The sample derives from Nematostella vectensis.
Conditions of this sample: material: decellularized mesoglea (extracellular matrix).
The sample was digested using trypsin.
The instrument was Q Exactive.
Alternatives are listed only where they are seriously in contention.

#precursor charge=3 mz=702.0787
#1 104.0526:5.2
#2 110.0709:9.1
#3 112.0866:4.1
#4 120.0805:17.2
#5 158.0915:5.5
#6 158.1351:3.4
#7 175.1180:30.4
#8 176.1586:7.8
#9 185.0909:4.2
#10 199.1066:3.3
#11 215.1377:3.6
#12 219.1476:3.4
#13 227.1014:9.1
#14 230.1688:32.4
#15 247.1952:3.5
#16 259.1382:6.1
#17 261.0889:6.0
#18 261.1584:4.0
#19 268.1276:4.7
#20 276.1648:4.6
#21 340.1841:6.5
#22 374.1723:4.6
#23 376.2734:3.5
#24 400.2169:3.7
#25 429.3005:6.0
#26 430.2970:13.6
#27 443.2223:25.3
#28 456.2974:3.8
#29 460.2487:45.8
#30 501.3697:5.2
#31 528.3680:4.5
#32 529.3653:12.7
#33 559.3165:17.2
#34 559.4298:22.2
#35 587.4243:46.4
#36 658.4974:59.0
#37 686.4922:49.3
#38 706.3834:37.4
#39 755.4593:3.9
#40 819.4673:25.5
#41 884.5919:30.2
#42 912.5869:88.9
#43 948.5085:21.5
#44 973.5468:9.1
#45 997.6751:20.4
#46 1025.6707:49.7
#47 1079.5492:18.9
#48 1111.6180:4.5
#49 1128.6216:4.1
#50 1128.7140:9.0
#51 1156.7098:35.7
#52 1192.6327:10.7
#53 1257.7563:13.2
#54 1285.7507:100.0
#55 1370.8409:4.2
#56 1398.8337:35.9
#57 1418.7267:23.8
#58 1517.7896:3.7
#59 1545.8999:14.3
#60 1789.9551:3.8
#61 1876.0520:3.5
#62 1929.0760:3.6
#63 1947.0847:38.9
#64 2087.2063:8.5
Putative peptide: [TMT6plex]-K[TMT6plex]VPELMEIFVPSTR
Match confidence: very strong, 99%
Modified residues: a TMT 6/10/11-plex tag on the N-terminus and a TMT 6/10/11-plex tag on K1; Elemental formula: C91[13C]8H164N20[15N]2O25S; Precursor error: -1.2 ppm; Backbone bonds with an ion: 11 of 13; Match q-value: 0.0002; Protein match: Clathrin/coatomer adaptor adaptin-like N-terminal domain-containing protein (NEMVEDRAFT_v1g102295, A7S2T7); Residues: 167-180; Neutral mass: 2103.214 Da
Fragment annotation:
| m/z | ion |
|---|---|
| 104.0526 | Imm-M |
| 112.0866 | Imm-R-17 |
| 120.0805 | Imm-F |
| 158.0915 | y1-17 |
| 175.1180 | y1 |
| 185.0909 | int PS |
| 199.1066 | int PE-28 |
| 227.1014 | int PE |
| 230.1688 | cleaved tag |
| 259.1382 | y2-17 |
| 261.0889 | int ME |
| 261.1584 | int IF |
| 276.1648 | y2 |
| 340.1841 | int PEL |
| 374.1723 | int ELM |
| 443.2223 | y4-17 |
| 460.2487 | y4 |
| 559.3165 | y5 |
| 559.4298 | a1 |
| 587.4243 | b1 |
| 658.4974 | a2 |
| 686.4922 | b2 |
| 706.3834 | y6 |
| 819.4673 | y7 |
| 884.5919 | a4 |
| 912.5869 | b4 |
| 948.5085 | y8 |
| 997.6751 | a5 |
| 1025.6707 | b5 |
| 1079.5492 | y9 |
| 1128.7140 | a6 |
| 1156.7098 | b6 |
| 1192.6327 | y10 |
| 1257.7563 | a7 |
| 1285.7507 | b7 |
| 1370.8409 | a8 |
| 1398.8337 | b8 |
| 1418.7267 | y12 |
| 1517.7896 | y13 |
| 1545.8999 | b9 |